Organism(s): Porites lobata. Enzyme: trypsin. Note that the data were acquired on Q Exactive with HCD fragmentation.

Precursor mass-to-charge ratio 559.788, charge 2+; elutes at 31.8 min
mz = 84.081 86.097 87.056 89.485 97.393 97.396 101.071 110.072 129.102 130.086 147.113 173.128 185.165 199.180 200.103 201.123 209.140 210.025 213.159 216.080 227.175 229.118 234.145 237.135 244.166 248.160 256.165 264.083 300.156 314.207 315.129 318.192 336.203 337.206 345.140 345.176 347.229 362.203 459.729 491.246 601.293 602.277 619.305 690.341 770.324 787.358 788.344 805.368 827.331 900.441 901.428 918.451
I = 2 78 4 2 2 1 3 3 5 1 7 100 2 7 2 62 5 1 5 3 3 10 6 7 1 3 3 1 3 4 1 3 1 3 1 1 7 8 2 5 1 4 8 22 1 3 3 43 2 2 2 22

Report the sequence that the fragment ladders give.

The uncharged mass of the precursor at m/z 559.788 (2+) is 1117.561 Da.

We read the y series from the C-terminus, starting from water plus a proton (19.018):
y1 147.113: +128.095 = K
y2 248.160: +101.047 = T
y3 362.203: +114.043 = N
y4 491.246: +129.043 = E
y5 619.305: +128.059 = Q
y6 690.341: +71.036 = A
y7 805.368: +115.027 = D
y8 918.451: +113.083 = L/I
From: last y ion; to: whole peptide (MH+); difference: 200.12 = a mass that would fit L/I + S, or T + V

b ladder, starting at 1.007 for a proton, read from the N-terminus:
b2 201.123: +200.116 = a mass that would fit L/I + S, or T + V
b3 314.207: +113.084 = L/I

Sequence with mass gaps: [gap 200.116]LDAQENTK. Leu and Ile weigh the same, so both are written L.

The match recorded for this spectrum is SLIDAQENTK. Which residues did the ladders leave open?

The gap of 200.116 is SL, calculated 200.116.
Its calculated mass is 1117.562 Da, and the precursor gives 1117.561.

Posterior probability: 99%
Fragment ions: 84.081 -> immonium K-NH3; 86.097 -> immonium L/I; 87.056 -> immonium N; 101.071 -> immonium Q; 129.102 -> y1-H2O; 130.086 -> y1-NH3; 147.113 -> y1; 173.128 -> a2; 199.180 -> internal LI-CO; 200.103 -> internal AQ; 201.123 -> b2; 227.175 -> internal LI; 229.118 -> internal ID; 248.160 -> y2; 300.156 -> internal IDA; 314.207 -> b3; 315.129 -> internal DAQ; 345.140 -> internal ENT; 345.176 -> y3-NH3; 362.203 -> y3; 459.729 -> y8 2+; 491.246 -> y4; 601.293 -> y5-H2O; 602.277 -> y5-NH3; 619.305 -> y5; 690.341 -> y6; 787.358 -> y7-H2O; 788.344 -> y7-NH3; 805.368 -> y7; 900.441 -> y8-H2O; 901.428 -> y8-NH3; 918.451 -> y8